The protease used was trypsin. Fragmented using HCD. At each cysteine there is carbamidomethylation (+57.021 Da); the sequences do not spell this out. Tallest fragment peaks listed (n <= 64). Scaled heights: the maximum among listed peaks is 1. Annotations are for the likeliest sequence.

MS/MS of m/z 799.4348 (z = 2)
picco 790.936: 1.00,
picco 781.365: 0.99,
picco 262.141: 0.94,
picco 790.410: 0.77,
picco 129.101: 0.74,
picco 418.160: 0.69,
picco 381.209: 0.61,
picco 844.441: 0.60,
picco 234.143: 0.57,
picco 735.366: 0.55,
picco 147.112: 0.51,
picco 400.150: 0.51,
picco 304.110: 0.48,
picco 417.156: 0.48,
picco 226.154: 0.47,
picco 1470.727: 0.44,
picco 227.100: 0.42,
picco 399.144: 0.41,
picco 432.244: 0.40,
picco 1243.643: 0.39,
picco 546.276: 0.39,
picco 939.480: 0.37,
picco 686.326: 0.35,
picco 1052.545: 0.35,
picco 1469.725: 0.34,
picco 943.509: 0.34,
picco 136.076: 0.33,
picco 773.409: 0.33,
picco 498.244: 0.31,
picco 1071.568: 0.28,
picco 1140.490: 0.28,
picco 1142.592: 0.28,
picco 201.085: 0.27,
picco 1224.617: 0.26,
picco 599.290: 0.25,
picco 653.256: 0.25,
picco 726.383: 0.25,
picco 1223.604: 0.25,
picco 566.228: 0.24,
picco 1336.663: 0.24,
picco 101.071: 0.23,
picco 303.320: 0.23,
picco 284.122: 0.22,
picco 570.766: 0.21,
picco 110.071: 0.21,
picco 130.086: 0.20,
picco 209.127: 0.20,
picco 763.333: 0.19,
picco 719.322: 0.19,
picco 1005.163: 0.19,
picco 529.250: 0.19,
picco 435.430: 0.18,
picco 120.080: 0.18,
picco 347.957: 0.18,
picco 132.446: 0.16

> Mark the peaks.
y1 = 147.112 | y2 = 262.141 | y4 = 432.244 | y5 = 546.276 | y7 = 773.409 | y8 = 844.441 | y9 = 943.509 | y10 = 1071.568 | y11 = 1142.592 | y12 = 1243.643 | y14 = 1469.725 | y14(2+) = 735.366 | b2 = 226.154 | b9 = 939.480 | b10 = 1052.545 | b12 = 1223.604 | b14(2+) = 726.383 | y1-H2O = 129.101 | y1-NH3 = 130.086 | y5-NH3 = 529.250 | b2-NH3 = 209.127 | precursor-H2O(2+) = 790.410 | imm. Q = 101.071 | b12 iso1 = 1224.617 | y14 iso1 = 1470.727

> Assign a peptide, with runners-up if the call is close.
#1 KPETAQVANINGIDK: firm

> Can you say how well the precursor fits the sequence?
Theoretical m/z = 799.4308, thus error = +4.9 ppm.

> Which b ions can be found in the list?
b2, b9, b10, b12 and b14.

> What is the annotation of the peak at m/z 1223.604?
The signal at m/z 1223.604 is annotated b12: the first 12 residues (KPETAQVANING), charge 1+.

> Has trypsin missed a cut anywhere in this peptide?
Count: 0.